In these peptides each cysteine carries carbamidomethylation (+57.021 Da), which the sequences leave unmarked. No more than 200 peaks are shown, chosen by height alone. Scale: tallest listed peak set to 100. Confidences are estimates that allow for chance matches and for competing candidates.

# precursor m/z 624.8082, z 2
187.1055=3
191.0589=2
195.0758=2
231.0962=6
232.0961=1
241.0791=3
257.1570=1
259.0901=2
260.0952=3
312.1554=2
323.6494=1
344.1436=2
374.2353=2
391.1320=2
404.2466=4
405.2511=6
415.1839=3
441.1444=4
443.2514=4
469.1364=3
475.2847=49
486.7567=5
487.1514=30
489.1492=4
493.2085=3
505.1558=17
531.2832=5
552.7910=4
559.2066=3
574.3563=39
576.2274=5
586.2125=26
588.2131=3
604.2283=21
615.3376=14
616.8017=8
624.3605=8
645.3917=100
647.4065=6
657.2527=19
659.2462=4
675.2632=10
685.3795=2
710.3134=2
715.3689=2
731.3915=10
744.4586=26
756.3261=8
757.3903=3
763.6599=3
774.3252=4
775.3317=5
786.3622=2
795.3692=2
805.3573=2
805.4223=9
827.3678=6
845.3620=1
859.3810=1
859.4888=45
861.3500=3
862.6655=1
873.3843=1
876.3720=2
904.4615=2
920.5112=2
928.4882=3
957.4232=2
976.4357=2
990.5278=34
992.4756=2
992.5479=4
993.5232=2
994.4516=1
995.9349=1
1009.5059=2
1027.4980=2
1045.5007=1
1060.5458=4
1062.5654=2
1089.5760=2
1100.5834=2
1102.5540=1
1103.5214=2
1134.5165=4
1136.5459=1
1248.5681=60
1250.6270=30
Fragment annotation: 404.2466 [y(3)] | 475.2847 [y(4)] | 574.3563 [y(5)] | 645.3917 [y(6)] | 744.4586 [y(7)] | 859.4888 [y(8)] | 990.5278 [y(9)] | 259.0901 [b(2)] | 505.1558 [b(4)] | 604.2283 [b(5)] | 675.2632 [b(6)] | 774.3252 [b(7)] | 845.3620 [b(8)] | 1045.5007 [b(9)] | 187.1055 [y(2)-NH3] | 486.7567 [y(9)-H2O++] | 1102.5540 [y(10)-NH3] | 241.0791 [b(2)-H2O] | 487.1514 [b(4)-H2O] | 586.2125 [b(5)-H2O] | 657.2527 [b(6)-H2O] | 756.3261 [b(7)-H2O] | 827.3678 [b(8)-H2O] | 231.0962 [a(2)] | 576.2274 [a(5)]
Proposed peptides:
* EEMDVAVAK(lac)GK [80%]
* EEMDVAVAKGK(lac) [10%]
Species: Mus musculus

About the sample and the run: The sample analysed here came from Mus musculus. Conditions of this sample: material: kidney. Protease for the digest: trypsin. The measurements were made on timsTOF Pro. Fragment m/z values are singly charged equivalents where a charge could be assigned, and as recorded otherwise.